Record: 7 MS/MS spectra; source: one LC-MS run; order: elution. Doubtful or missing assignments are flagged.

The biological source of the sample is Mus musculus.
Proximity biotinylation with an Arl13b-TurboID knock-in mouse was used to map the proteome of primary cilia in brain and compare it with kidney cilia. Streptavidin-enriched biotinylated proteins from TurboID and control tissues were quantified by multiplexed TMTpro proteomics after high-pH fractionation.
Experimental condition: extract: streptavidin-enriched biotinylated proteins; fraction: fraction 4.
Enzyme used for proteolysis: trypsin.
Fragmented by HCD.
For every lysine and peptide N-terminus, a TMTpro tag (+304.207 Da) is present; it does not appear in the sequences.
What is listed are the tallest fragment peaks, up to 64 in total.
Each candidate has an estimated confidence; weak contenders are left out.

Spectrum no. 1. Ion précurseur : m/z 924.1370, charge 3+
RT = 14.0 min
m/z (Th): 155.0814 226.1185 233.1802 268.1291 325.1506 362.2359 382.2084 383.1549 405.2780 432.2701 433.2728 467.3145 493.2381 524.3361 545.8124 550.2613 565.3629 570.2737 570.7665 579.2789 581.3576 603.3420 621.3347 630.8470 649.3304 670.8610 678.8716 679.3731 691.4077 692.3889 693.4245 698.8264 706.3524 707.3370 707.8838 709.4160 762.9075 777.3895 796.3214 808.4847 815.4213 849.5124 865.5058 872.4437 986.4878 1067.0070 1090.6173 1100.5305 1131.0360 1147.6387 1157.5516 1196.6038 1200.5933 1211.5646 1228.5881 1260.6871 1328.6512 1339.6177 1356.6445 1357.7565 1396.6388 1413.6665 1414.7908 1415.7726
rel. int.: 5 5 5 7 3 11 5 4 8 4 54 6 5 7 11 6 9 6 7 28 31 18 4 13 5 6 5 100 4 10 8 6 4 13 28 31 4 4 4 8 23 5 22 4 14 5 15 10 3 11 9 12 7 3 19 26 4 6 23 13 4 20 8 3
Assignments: no assignments
Sequences that fit: unidentified
Neutral mass: 2769.389 Da

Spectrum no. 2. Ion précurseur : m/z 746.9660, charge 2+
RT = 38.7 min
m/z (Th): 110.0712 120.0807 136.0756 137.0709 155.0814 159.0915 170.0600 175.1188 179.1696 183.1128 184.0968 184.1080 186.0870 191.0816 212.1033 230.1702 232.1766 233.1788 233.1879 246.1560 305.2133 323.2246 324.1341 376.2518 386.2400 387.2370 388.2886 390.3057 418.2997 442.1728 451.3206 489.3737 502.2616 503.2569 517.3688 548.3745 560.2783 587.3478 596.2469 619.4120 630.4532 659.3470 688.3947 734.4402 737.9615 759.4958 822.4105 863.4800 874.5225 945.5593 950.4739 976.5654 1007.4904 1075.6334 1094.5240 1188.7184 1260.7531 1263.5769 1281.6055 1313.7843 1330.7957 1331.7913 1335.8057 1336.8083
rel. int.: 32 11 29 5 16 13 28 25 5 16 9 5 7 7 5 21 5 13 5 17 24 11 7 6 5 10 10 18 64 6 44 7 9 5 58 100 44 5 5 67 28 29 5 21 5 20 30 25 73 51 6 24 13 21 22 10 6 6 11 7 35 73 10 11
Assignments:
y1	451.32
y2	548.37
y3	619.41
y4	734.44
y5	863.48
y6	976.57
y7	1075.63
b1	418.30
b2	517.37
b3	630.45
b4	759.50
b5	874.52
b6	945.56
a1	390.31
a2	489.37
precursor-H2O^2	737.96
whole tag	305.21
Sequences that fit:
1. LVIEDAPK (99%)
Modifications: only the fixed ones; Error: +1.1 ppm; Share of listed intensity explained: 49%; Bond coverage: 7 of 7; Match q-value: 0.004; Protein: Ankyrin-3 (Ank3, G5E8K5); Species: Mus musculus; Neutral mass: 1491.917 Da

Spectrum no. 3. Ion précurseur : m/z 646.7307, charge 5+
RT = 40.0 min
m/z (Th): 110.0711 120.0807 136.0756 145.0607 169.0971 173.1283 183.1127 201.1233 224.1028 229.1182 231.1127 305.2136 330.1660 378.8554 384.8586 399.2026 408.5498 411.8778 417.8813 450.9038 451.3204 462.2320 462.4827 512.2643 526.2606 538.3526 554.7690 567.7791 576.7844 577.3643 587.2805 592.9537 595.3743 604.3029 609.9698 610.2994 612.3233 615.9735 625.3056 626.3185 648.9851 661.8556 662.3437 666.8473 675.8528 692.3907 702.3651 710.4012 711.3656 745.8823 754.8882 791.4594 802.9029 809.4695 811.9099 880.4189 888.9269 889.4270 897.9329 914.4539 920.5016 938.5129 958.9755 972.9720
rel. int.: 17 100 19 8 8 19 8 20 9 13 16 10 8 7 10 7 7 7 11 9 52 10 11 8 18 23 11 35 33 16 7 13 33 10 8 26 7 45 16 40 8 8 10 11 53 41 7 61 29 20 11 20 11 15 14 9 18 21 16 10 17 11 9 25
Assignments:
y1	451.32
y2	538.35
y3	595.37
y4	710.40
y5	809.47
y6	938.51
b5	914.45
b6^2	526.26
b7^2	576.78
b7^3	384.86
b8^2	626.32
b8^3	417.88
b9^2	675.85
b9^3	450.90
b10^2	711.37
b11^2	754.89
b12^2	811.91
b14^2	888.93
b14^3	592.95
b15^3	625.31
b16^2	972.97
b16^3	648.99
y3-H2O	577.36
y4-H2O	692.39
y5-H2O	791.46
y6-H2O	920.50
b7-H2O^2	567.78
b9-H2O^2	666.85
b10-H2O^2	702.37
b11-H2O^2	745.88
b12-H2O^2	802.90
b14-NH3^2	880.42
internal GS	145.06
internal PA	169.10
internal TV-CO	173.13
internal TV-H2O	183.11
internal TV	201.12
internal VE	229.12
internal TVE	330.17
immonium H	110.07
immonium F	120.08
whole tag	305.21
b14^2 iso1	889.43
Sequences that fit:
1. LHDEDHTVVASNN[Ammonia-loss]GPAFTVEVDGSK (65%)
2. LHDEDHTVVASN[Ammonia-loss]NGPAFTVEVDGSK (5%)
3. something unlisted (30%)
These differ only in where the modification sits.
Neutral mass: 3228.617 Da

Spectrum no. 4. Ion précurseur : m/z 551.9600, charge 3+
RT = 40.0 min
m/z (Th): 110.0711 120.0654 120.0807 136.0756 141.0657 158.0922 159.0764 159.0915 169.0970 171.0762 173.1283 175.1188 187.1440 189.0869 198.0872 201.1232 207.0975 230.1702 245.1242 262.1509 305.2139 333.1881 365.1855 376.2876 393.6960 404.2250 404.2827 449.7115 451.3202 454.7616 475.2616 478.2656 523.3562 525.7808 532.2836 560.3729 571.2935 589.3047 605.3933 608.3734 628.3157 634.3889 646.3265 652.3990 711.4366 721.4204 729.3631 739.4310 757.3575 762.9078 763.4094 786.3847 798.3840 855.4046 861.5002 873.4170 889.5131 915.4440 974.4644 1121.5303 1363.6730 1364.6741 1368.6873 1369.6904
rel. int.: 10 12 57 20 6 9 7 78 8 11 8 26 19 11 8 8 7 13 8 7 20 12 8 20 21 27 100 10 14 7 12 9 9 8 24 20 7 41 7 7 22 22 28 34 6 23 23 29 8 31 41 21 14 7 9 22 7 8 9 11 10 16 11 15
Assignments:
y1	175.12
y2	262.15
y3	333.19
y4	404.23
y5	475.26
y6	532.28
y7	589.30
y8	646.33
y9	729.36
y9^2	365.19
y10	915.44
b1	404.28
b3	652.40
b4	739.43
y1-NH3	158.09
y2-NH3	245.12
y7-H2O	571.29
y8-H2O	628.32
y10-NH3^2	449.71
b3-H2O	634.39
b4-H2O	721.42
a1	376.29
a2	523.36
a4	711.44
internal T[Dehydrated]G	141.07
internal AS	159.08
internal TS-H2O	171.08
internal TS	189.09
internal T[Dehydrated]GG	198.09
immonium F	120.08
immonium W	159.09
whole tag	305.21
Sequences that fit:
1. VFTSWT[Dehydrated]GGGAAASR (90%)
Modifications: dehydration on T6; Error: -0.8 ppm; Share of listed intensity explained: 63%; Bond coverage: 12 of 13; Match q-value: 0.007; Protein: Protease 1 (P15636); Species: Achromobacter lyticus; Neutral mass: 1652.858 Da

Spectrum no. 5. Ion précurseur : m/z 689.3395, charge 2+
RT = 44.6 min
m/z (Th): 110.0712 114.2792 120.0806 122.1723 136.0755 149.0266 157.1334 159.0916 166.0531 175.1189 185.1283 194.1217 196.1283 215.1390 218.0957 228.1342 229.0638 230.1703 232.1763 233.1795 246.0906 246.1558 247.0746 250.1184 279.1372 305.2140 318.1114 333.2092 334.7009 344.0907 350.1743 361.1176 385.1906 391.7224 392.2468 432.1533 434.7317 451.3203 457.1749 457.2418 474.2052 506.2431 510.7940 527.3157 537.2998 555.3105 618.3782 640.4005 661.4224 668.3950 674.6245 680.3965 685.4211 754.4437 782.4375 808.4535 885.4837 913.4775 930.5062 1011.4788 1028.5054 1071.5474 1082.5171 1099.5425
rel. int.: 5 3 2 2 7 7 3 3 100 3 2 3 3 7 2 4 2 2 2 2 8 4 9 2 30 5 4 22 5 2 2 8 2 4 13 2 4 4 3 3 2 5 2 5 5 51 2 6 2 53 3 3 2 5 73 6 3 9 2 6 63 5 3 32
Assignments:
y1	166.05
y2	279.14
y3	350.17
b1	392.25
b2	555.31
b3	668.40
b4	782.44
b5	913.48
b6	1028.51
b7	1099.54
y2-CH4SO	215.14
b2-H2O	537.30
b6-NH3	1011.48
b7-NH3	1082.52
a2	527.32
a3	640.40
a4	754.44
a5	885.48
a7	1071.55
internal AI-CO	157.13
internal AI	185.13
internal NM-CO	218.10
internal LN	228.13
internal NM	246.09
internal MD	247.07
internal MDA	318.11
internal NMD	361.12
internal NMDA	432.15
internal LNMD	474.21
immonium Y	136.08
whole tag	305.21
Sequences that fit:
1. SYLNMDAIM[Oxidation] (99%)
Modifications: oxidation on M9; Error: +0.3 ppm; Share of listed intensity explained: 81%; Bond coverage: 8 of 8; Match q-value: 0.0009; Protein: Propionyl-CoA carboxylase alpha chain, mitochondrial (Pcca, Q91ZA3); Species: Mus musculus; Neutral mass: 1376.664 Da

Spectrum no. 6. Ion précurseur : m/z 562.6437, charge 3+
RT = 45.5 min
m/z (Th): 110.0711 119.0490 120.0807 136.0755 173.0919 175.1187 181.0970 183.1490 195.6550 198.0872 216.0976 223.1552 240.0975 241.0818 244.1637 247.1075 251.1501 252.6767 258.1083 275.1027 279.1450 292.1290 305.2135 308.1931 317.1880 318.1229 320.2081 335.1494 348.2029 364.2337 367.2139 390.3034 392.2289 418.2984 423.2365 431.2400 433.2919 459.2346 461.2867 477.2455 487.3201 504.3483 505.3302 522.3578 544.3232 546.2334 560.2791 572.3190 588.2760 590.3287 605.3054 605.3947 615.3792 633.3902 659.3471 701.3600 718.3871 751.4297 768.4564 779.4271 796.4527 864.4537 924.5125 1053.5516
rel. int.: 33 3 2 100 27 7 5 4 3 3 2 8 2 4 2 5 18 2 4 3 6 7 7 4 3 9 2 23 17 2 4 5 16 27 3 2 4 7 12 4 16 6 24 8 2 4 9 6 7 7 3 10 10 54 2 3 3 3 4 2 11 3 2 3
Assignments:
y2	173.09
y4	423.24
y6^2	317.19
b1	418.30
b2	505.33
b3	633.39
b4	796.45
b5	924.51
b6	1053.55
b2-H2O	487.32
b3-H2O	615.38
b4-NH3	779.43
a1	390.30
a3	605.39
a4	768.46
internal SQ-H2O	198.09
internal SQ	216.10
internal IH-CO	223.16
internal QE-H2O	240.10
internal IH	251.15
internal QE	258.11
internal QY	292.13
internal PIH	348.20
internal IHL	364.23
internal PIHL	461.29
internal EPIH	477.25
immonium H	110.07
immonium Y	136.08
whole tag	305.21
Sequences that fit:
1. LSQYQEPIHLPG (99%)
Modifications: only the fixed ones; Error: -1.0 ppm; Share of listed intensity explained: 70%; Bond coverage: 8 of 11; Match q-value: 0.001; Protein: Propionyl-CoA carboxylase alpha chain, mitochondrial (Pcca, Q91ZA3); Species: Mus musculus; Neutral mass: 1684.909 Da

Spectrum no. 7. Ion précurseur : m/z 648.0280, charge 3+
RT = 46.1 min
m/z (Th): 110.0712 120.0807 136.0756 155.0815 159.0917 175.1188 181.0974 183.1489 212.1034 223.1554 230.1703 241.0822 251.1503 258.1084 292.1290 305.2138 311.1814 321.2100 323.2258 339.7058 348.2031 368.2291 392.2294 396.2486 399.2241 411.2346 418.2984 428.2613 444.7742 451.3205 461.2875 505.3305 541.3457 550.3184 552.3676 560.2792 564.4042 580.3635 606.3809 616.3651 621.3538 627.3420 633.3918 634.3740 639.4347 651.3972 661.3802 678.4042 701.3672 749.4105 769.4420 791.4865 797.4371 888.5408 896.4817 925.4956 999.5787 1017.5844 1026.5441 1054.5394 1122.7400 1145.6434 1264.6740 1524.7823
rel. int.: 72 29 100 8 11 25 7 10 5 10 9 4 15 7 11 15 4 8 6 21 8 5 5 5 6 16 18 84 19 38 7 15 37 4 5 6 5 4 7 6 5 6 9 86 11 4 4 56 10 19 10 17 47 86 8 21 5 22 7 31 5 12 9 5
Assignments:
y1	175.12
y4	428.26
y5	541.35
y6	678.40
y6^2	339.71
y7	791.49
y7^2	396.25
y8	888.54
y8^2	444.77
y9	1017.58
y10	1145.64
y13	1524.78
b1	418.30
b2	505.33
b3	634.37
b4	797.44
b5	925.50
b6	1054.54
b8	1264.67
b9^2	701.37
y4-NH3	411.23
y6-NH3	661.38
y9-H2O	999.58
b3-H2O	616.37
a3	606.38
a4	769.44
a6	1026.54
internal PG	155.08
internal IH-CO	223.16
internal IH	251.15
internal QE	258.11
internal YQ	292.13
internal PIH	348.20
internal PIHL	461.29
immonium H	110.07
immonium Y	136.08
whole tag	305.21
Sequences that fit:
1. LSQ[Deamidated]YQEPIHLPGVR (99%)
Modifications: deamidation on Q3; Error: -1.2 ppm; Share of listed intensity explained: 80%; Bond coverage: 11 of 13; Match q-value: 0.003; Protein: Propionyl-CoA carboxylase alpha chain, mitochondrial (Pcca, Q91ZA3); Species: Mus musculus; Neutral mass: 1941.062 Da